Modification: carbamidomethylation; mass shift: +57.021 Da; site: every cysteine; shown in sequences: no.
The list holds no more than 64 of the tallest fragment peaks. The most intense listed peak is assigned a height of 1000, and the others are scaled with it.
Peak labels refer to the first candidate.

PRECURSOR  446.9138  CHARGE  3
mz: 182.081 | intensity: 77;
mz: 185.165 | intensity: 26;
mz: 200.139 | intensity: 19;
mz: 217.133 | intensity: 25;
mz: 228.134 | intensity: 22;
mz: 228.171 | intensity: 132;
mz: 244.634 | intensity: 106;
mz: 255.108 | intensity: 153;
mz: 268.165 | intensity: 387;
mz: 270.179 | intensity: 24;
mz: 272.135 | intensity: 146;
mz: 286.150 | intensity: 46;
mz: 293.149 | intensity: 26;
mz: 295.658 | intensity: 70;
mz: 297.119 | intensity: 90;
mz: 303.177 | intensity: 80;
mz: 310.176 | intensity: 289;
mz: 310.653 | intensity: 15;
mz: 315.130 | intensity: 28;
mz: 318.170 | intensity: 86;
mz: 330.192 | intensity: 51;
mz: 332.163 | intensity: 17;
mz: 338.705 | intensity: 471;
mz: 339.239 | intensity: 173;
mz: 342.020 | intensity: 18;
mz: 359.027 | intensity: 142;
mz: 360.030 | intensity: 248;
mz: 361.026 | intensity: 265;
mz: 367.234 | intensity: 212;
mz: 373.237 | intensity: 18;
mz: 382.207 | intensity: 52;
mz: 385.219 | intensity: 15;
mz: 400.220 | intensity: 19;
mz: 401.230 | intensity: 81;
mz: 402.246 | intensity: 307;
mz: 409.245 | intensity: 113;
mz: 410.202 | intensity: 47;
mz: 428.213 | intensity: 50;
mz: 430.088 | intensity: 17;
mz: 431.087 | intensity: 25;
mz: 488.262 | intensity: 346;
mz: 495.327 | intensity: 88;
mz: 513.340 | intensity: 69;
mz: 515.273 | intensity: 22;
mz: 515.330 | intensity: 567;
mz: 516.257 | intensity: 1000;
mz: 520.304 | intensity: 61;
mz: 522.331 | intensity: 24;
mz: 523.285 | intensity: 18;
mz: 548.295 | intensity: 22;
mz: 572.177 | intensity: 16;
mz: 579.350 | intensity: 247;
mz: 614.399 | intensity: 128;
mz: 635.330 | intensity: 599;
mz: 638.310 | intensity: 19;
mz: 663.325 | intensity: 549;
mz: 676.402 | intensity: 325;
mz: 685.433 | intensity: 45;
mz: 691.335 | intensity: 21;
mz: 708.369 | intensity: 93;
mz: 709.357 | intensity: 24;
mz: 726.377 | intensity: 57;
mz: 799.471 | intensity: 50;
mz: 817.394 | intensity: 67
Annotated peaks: 516.257 (b4), 635.330 (a5), 663.325 (b5), 338.705 (y6^2+), 268.165 (internal PGL), 488.262 (a4), 676.402 (y6), 310.176 (y2), 579.350 (y5), 367.234 (internal PGLV), 255.108 (b2-17), 272.135 (b2), 228.171 (internal VK), 409.245 (y3), 495.327 (internal PGLVK), 401.230 (internal RPF), 182.081 (y1), 817.394 (b7), 330.192 (y6-17^2+), 293.149 (y2-17), 270.179 (internal GLV), 522.331 (y4), 548.295 (internal RPFF), 332.163 (b5^2+)
Best match: DRPFFPGLVKY - almost certain
PTMs: none
Formula: C66H95N15O15
Theoretical neutral mass: 1337.7132 Da
Explained intensity: 63%
Precursor neutral mass: 1337.720 Da
Order taken from the database: D1-R2, P3-F4

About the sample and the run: Sample origin: Homo sapiens. Recorded for this sample: material: cell lysate tryptic digest; method: 1D RP UHPLC-MS/MS, 360 min gradient. Fragmentation type: HCD.